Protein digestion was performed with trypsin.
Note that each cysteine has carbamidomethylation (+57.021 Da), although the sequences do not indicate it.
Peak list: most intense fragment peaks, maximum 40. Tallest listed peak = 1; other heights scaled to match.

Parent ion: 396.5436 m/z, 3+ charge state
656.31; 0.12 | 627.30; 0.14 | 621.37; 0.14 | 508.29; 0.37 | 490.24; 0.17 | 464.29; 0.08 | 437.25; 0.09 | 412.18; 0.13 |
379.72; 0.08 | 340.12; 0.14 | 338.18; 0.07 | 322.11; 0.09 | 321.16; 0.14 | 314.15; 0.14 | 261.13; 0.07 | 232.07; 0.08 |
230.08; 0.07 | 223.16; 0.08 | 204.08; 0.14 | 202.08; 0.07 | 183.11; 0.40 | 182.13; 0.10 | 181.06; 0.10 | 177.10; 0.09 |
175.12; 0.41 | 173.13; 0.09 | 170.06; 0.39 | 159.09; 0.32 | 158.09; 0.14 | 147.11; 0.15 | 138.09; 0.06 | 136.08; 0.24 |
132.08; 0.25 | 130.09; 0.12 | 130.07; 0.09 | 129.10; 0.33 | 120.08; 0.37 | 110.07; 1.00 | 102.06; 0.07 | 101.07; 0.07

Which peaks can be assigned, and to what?
mz,ion
175.12,y1 +R
338.18,y2 +Y
437.25,y3 +V
508.29,y4 +A
621.37,y5 +I
379.72,y6 2+ +H
158.09,y1-NH3
321.16,y2-NH3
412.18,b4-H2O
101.07,a1
322.11,SDH-H2O internal
340.12,SDH internal
110.07,imm. H
136.08,imm. Y

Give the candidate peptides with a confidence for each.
{"QVSDHIAVYR": "99%"}

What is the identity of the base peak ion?
The ion imm. H accounts for m/z 110.07: the immonium ion of histidine.

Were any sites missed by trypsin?
No.